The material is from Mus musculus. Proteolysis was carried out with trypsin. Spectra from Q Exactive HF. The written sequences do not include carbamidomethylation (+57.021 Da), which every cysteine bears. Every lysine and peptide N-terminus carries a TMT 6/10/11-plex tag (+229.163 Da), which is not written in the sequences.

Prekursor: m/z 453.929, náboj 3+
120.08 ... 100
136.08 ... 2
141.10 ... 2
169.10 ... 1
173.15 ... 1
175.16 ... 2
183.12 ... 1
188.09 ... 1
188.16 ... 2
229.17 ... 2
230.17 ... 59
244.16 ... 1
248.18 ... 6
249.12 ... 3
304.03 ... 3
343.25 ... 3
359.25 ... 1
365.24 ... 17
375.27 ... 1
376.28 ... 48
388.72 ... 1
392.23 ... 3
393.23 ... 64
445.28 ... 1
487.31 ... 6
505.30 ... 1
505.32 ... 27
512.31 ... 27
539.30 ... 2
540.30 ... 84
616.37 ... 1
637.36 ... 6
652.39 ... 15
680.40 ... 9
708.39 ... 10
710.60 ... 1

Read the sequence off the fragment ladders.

From precursor m/z 453.929 and charge 3+, the neutral mass comes to 1358.765 Da.

y ladder (C-terminus first), start = water + proton (19.018):
y1 376.28: +357.26 = K(+229.16)
y2 505.32: +129.04 = E
y3 652.39: +147.07 = F
Remaining mass between the last y ion and MH+: 707.38 = a stretch of undetermined residues

Reading the b ions from the N-terminus, with a proton (1.007) as the start:
b1 393.23: +392.22 = Y with the terminal +229.16
b2 540.30: +147.07 = F
b3 637.36: +97.06 = P
b4 708.39: +71.03 = A
Last b ion to MH+ minus water: 633.37 = a stretch of undetermined residues

The peptide YFPAFEK is the match, with a theoretical mass of 1358.764 Da.

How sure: 99%
Peaks accounted for: 120.08 immonium F, 540.30 b2, 393.23 b1, 230.17 cleaved tag, 376.28 y1, 505.32 y2, 512.31 a2, 365.24 a1, 652.39 y3, 708.39 b4, 680.40 a4, 487.31 y2-18, 637.36 b3, 141.10 internal PA-28, 136.08 immonium Y, 169.10 internal PA, 244.16 y2-18^2+, 359.25 y1-17